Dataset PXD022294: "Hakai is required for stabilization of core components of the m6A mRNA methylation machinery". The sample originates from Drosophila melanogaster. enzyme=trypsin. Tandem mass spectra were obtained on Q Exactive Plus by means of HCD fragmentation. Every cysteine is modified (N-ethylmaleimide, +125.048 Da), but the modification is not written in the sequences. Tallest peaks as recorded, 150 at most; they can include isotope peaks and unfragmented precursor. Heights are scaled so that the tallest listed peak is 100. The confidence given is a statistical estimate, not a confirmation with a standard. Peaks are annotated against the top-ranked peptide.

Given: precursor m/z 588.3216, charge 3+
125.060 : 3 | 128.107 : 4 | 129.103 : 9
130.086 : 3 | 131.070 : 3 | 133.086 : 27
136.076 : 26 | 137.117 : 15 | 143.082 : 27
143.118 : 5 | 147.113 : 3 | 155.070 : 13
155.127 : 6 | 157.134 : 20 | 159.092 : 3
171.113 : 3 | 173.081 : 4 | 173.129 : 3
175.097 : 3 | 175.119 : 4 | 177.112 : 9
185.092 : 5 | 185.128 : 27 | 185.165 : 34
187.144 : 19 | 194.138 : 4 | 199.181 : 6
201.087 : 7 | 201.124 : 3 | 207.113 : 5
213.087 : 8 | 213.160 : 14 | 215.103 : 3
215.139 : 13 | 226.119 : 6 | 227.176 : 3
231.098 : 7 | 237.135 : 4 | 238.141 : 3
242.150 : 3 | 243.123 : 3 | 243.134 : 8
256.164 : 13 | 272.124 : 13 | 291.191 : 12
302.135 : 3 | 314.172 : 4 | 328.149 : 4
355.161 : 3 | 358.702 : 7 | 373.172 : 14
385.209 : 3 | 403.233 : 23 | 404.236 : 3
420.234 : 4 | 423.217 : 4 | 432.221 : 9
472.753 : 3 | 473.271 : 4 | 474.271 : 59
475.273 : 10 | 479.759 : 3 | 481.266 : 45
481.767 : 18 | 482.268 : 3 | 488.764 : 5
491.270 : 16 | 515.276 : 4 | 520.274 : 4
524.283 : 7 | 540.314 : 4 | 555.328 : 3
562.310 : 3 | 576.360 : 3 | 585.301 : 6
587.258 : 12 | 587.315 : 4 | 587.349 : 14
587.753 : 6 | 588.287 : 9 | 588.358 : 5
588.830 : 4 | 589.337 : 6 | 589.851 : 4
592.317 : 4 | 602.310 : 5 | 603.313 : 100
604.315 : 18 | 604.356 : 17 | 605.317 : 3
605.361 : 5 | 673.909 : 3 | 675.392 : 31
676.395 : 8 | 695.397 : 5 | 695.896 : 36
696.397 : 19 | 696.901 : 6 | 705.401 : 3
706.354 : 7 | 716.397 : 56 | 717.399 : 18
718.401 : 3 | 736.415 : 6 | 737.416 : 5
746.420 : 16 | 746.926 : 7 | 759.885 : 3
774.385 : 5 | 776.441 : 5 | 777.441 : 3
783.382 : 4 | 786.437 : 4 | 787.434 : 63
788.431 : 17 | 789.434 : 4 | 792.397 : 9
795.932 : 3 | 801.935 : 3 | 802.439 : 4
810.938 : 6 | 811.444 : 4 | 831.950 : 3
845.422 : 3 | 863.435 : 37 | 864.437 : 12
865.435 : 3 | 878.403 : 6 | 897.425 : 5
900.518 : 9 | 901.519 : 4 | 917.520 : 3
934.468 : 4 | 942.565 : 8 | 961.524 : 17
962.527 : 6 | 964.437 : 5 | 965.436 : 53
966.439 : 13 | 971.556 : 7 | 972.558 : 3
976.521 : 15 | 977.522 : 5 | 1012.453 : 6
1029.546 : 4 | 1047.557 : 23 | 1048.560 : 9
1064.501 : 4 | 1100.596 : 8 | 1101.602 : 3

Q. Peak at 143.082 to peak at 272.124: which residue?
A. That is a gap of 129.042, so it matches glutamate (E) (residue mass 129.043).

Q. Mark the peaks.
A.
143.08: b2
185.13: y1
194.14: int. GK[+8.0142]
201.09: int. AE
213.09: int. ET-18
215.14: int. IE-28
231.10: int. ET
243.13: int. IE
256.16: y2
272.12: b3
291.19: int. PGK[+8.0142]
302.14: int. AET
314.17: int. EAI
328.15: int. ETP
355.16: b4-18
358.70: y6^2
373.17: b4
385.21: int. EAIA
403.23: y3
404.24: y3 13C
420.23: int. PGK[+8.0142]E
423.22: b9-18^2
432.22: b9^2
474.27: y4
475.27: y4 13C
479.76: b10-18^2
488.76: b10^2
491.27: int. PGK[+8.0142]EA
515.28: b11-18^2
524.28: b11^2
585.30: y5-18
603.31: y5
604.32: y5 13C
604.36: int. PGK[+8.0142]EAI
605.32: y5 13C2
605.36: int. PGK[+8.0142]EAI 13C
695.90: y13^2
696.40: y13^2 13C
696.90: y13^2 13C2
716.40: y6
717.40: y6 13C
718.40: y6 13C2
746.42: y14^2
746.93: y14^2 13C
774.39: b8-18
787.43: y7
788.43: y7 13C
789.43: y7 13C2
792.40: b8
801.94: y15-18^2
802.44: y15-18^2 13C
810.94: y15^2
811.44: y15^2 13C
845.42: b9-18
863.44: b9
864.44: b9 13C
865.44: b9 13C2
900.52: y8
901.52: y8 13C
971.56: y9
972.56: y9 13C
976.52: b10
977.52: b10 13C
1029.55: b11-18
1047.56: b11
1048.56: b11 13C
1100.60: y10
1101.60: y10 13C

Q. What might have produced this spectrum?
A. AAETPGK[+8.0142]EAIAIEAFAR[+10.0083] - very high

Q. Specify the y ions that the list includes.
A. y1, y2, y3, y4, y5, y6, y7, y8, y9, y10, y13, y14 and y15.

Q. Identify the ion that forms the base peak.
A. The signal at m/z 603.313 is annotated y5: the last 5 residues (EAFAR), charge 1+.

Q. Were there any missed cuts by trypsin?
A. No, none.

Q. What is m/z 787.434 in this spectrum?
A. m/z: 787.434 | Ion: y7 | Description: the last 7 residues (AIEAFAR), charge 1+